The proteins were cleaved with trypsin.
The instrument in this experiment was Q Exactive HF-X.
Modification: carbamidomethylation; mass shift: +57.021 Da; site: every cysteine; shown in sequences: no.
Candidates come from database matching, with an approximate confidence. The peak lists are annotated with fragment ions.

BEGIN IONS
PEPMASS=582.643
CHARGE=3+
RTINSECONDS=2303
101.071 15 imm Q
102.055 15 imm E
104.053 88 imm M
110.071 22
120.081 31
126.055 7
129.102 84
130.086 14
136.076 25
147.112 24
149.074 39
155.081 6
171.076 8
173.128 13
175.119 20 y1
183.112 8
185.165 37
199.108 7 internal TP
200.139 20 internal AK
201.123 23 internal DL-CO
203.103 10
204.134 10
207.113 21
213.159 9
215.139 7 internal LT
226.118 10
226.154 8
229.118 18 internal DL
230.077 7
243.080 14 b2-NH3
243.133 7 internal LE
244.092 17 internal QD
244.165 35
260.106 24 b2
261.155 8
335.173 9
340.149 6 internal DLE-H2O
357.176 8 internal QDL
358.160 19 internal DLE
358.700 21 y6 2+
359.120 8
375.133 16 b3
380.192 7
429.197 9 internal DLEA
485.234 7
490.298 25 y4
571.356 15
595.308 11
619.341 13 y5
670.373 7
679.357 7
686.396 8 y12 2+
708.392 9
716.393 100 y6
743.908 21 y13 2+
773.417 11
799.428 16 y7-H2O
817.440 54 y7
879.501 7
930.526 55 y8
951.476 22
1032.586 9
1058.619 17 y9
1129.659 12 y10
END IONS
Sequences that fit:
1) MQDLEAKLTPETLTR - very strong
Modified residues: none
Monoisotopic mass: 1744.9029 Da
Explained intensity: 55%
Bonds covered: 10 of 14
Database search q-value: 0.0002
Precursor neutral mass: 1744.907 Da
Stretches of unproven order: M1-Q2, L4-E5, T12-T14